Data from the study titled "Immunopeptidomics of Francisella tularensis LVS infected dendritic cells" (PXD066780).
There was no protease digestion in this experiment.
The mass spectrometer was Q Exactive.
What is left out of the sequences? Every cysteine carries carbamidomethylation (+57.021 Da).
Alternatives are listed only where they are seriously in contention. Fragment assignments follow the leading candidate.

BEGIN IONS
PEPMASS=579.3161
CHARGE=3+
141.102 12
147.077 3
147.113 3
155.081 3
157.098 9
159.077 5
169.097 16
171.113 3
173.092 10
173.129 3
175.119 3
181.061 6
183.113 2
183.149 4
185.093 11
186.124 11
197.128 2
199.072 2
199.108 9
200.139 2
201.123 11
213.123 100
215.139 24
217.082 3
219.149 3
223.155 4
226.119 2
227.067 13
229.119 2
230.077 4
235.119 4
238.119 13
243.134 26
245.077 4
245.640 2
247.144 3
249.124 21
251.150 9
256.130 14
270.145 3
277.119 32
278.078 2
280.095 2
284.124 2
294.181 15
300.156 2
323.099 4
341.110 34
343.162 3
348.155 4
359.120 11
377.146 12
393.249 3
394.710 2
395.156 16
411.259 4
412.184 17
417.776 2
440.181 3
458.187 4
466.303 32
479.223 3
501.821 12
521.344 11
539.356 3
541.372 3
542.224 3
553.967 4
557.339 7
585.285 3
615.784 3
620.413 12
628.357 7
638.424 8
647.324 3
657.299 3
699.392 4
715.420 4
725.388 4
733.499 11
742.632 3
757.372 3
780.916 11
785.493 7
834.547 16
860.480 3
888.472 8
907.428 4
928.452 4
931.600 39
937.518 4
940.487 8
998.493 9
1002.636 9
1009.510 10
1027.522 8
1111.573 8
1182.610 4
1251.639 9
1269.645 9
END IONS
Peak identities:
147.113  y1
294.181  y2
393.249  y3
197.128  y3^2
521.344  y4
620.413  y5
733.499  y6
834.547  y7
417.776  y7^2
931.600  y8
466.303  y8^2
1002.636  y9
501.821  y9^2
245.077  b2
359.120  b3
458.187  b4
557.339  y10-H2O^2
227.067  b2-H2O
341.110  b3-H2O
440.181  b4-H2O
217.082  a2
270.145  int. APT
348.155  int. FEA
411.259  int. PTLV
539.356  int. PTLVK
638.424  int. PTLVKV
First choice: EDNVFEAPTLVKVFK
Probability: 0.99
PTMs: none
Theoretical neutral mass: 1734.9192 Da
Explained intensity: 31%
Bonds covered: 12 of 14
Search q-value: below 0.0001
Taxon: Mus musculus
Stretches of unproven order: E1-D2, F5-E6